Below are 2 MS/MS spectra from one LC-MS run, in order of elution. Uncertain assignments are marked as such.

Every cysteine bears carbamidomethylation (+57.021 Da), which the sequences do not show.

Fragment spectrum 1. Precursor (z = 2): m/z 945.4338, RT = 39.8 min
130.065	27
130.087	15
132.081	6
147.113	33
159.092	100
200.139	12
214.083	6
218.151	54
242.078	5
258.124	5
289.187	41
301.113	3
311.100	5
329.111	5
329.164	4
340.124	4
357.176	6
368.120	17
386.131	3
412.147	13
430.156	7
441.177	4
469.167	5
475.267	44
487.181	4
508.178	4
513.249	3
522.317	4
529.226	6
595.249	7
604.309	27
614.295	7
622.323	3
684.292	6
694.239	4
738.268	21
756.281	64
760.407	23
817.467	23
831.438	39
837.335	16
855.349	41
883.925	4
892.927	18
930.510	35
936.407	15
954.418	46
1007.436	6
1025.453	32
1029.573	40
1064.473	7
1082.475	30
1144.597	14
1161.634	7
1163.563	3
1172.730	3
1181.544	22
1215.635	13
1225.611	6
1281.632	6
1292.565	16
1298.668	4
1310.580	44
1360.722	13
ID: unknown
Observed mass: 1888.853 Da

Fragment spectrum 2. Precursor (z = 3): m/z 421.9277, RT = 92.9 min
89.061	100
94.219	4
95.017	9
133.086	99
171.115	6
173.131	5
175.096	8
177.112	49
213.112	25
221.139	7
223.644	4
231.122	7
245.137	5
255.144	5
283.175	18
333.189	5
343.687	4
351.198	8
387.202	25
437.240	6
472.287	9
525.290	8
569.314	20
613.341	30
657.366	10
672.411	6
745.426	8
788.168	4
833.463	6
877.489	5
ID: not identified
Observed mass: 1262.761 Da

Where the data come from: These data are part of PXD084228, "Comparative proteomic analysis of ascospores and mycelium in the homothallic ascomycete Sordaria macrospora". Source species: Sordaria macrospora. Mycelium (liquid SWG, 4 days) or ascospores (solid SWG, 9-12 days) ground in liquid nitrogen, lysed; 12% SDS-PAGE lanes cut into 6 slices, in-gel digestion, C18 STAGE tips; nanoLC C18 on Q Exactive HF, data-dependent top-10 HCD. The sample: genotype: wild type; medium: SWG medium. Enzymatic digestion was performed using trypsin. The measurements used Q Exactive HF as the mass spectrometer and HCD for fragmentation.